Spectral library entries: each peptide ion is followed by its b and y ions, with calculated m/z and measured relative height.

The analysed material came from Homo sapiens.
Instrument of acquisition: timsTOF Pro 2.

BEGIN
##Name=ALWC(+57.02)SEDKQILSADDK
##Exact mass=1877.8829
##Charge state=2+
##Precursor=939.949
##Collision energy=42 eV
peak 262.14 / 47 <y(2)> | peak 371.21 / 80 <b(3)>
peak 448.20 / 69 <y(4)> | peak 531.24 / 100 <b(4)>
peak 535.24 / 69 <y(5)> | peak 648.32 / 48 <y(6)>
peak 761.40 / 21 <y(7)> | peak 862.34 / 47 <b(7)>
peak 990.43 / 23 <b(8)> | peak 1017.56 / 43 <y(9)>
peak 1118.49 / 44 <b(9)> | peak 1132.58 / 22 <y(10)>
peak 1231.58 / 95 <b(10)> | peak 1344.66 / 63 <b(11)>
peak 1348.66 / 46 <y(12)>
END

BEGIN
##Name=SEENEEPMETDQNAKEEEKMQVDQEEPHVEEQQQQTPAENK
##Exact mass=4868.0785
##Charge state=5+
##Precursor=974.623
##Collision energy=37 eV
peak 346.12 / 100 <b(3)> | peak 589.21 / 60 <b(5)>
peak 659.34 / 69 <y(6)> | peak 718.25 / 50 <b(6)>
peak 915.45 / 49 <y(8)> | peak 1132.51 / 90 <y(19)²⁺>
END

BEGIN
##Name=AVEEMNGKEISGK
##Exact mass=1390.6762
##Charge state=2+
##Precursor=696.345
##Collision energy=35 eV
peak 429.20 / 100 <b(4)> | peak 533.29 / 60 <y(5)>
peak 560.24 / 41 <b(5)> | peak 718.41 / 47 <y(7)>
peak 832.45 / 42 <y(8)> | peak 963.49 / 38 <y(9)>
peak 1092.54 / 37 <y(10)> | peak 1101.52 / 24 <b(10)>
END

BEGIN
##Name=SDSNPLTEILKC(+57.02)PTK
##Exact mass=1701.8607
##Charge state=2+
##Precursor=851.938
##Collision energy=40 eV
peak 345.21 / 71 <y(3)> | peak 404.14 / 100 <b(4)>
peak 501.19 / 59 <b(5)> | peak 505.24 / 72 <y(4)>
peak 614.28 / 85 <b(6)> | peak 633.34 / 50 <y(5)>
peak 715.33 / 45 <b(7)> | peak 746.42 / 63 <y(6)>
peak 844.37 / 49 <b(8)> | peak 859.51 / 86 <y(7)>
peak 957.45 / 45 <b(9)> | peak 988.55 / 73 <y(8)>
peak 1070.54 / 39 <b(10)> | peak 1089.60 / 74 <y(9)>
peak 1198.63 / 52 <b(11)> | peak 1202.68 / 82 <y(10)>
peak 1299.73 / 54 <y(11)> | peak 1413.78 / 39 <y(12)>
peak 1556.76 / 15 <b(14)>
END

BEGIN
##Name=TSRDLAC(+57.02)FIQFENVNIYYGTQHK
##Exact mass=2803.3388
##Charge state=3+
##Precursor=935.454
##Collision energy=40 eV
peak 284.17 / 30 <y(2)> | peak 596.79 / 50 <b(10)²⁺>
peak 611.81 / 100 <y(10)²⁺> | peak 644.34 / 66 <b(6)>
peak 733.36 / 53 <y(12)²⁺> | peak 733.36 / 60 <y(6)>
peak 804.37 / 42 <b(7)> | peak 896.43 / 38 <y(7)>
peak 898.43 / 13 <b(15)²⁺> | peak 951.44 / 6 <b(8)>
peak 954.97 / 36 <b(16)²⁺> | peak 1009.51 / 34 <y(8)>
peak 1064.52 / 54 <b(9)> | peak 1081.01 / 66 <y(17)²⁺>
peak 1123.55 / 41 <y(9)> | peak 1222.62 / 25 <y(10)>
peak 1582.73 / 22 <b(13)>
END

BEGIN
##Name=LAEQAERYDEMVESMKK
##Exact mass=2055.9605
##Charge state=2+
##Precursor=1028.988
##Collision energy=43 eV
peak 493.28 / 67 <y(4)> | peak 622.32 / 63 <y(5)>
peak 852.43 / 100 <y(7)> | peak 1076.50 / 71 <b(9)>
peak 1336.58 / 24 <b(11)>
END

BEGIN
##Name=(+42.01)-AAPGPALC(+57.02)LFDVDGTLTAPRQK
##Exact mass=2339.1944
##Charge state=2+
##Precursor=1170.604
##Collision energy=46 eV
peak 528.33 / 100 <y(4)> | peak 780.37 / 24 <b(8)>
peak 813.49 / 30 <y(7)> | peak 971.56 / 14 <y(9)>
peak 1040.52 / 79 <b(10)> | peak 1086.59 / 23 <y(10)>
peak 1185.66 / 44 <y(11)>
END

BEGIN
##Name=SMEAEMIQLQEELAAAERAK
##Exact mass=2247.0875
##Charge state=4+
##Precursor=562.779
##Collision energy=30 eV
peak 348.12 / 28 <b(3)> | peak 419.16 / 45 <b(4)>
peak 479.77 / 53 <y(9)²⁺> | peak 544.29 / 100 <y(10)²⁺>
peak 548.20 / 48 <b(5)> | peak 574.33 / 68 <y(5)>
peak 608.32 / 68 <y(11)²⁺> | peak 645.37 / 43 <y(6)>
peak 664.86 / 77 <y(12)²⁺> | peak 679.24 / 50 <b(6)>
peak 716.40 / 33 <y(7)> | peak 728.89 / 50 <y(13)²⁺>
peak 792.33 / 50 <b(7)> | peak 829.49 / 27 <y(8)>
peak 850.95 / 48 <y(15)²⁺> | peak 958.53 / 36 <y(9)>
peak 1087.57 / 37 <y(10)> | peak 1215.63 / 38 <y(11)>
peak 1328.72 / 55 <y(12)>
END